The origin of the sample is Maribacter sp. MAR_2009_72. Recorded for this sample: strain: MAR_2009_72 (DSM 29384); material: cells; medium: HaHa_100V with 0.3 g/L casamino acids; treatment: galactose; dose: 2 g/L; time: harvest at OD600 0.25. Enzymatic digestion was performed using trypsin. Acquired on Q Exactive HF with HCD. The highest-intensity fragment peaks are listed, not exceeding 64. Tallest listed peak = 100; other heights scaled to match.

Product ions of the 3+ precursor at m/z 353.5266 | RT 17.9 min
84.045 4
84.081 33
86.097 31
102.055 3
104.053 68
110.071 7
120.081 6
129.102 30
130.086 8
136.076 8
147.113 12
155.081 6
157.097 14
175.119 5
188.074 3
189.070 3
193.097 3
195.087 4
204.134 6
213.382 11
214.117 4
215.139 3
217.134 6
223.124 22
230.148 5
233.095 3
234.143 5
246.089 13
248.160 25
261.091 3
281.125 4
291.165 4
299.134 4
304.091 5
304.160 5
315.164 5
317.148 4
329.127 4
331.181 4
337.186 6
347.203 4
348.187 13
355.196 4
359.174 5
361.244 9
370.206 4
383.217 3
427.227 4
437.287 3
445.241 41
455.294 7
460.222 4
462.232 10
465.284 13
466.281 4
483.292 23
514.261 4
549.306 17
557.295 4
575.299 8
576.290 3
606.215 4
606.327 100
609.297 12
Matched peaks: 147.113 -> y_1 +K | 234.143 -> y_2 +S | 291.165 -> y_3 +G | 348.187 -> y_4 +G | 445.241 -> y_5 +P | 223.124 -> y_5++ | 370.206 -> b_4 | 483.292 -> b_5 +I | 129.102 -> y_1-H2O | 130.086 -> y_1-NH3 | 427.227 -> y_5-H2O | 214.117 -> y_5-H2O++ | 465.284 -> b_5-H2O | 455.294 -> a_5 | 299.134 -> internal PGGS | 355.196 -> internal GPSI | 84.081 -> immonium K-NH3 | 86.097 -> immonium L/I | 104.053 -> immonium M
Possible identities: {"KGPSIMPGGSK": 0.99}
Molecular formula: C45H79N13O14S
Theoretical neutral mass: 1057.5590 Da
Matched intensity: 47%
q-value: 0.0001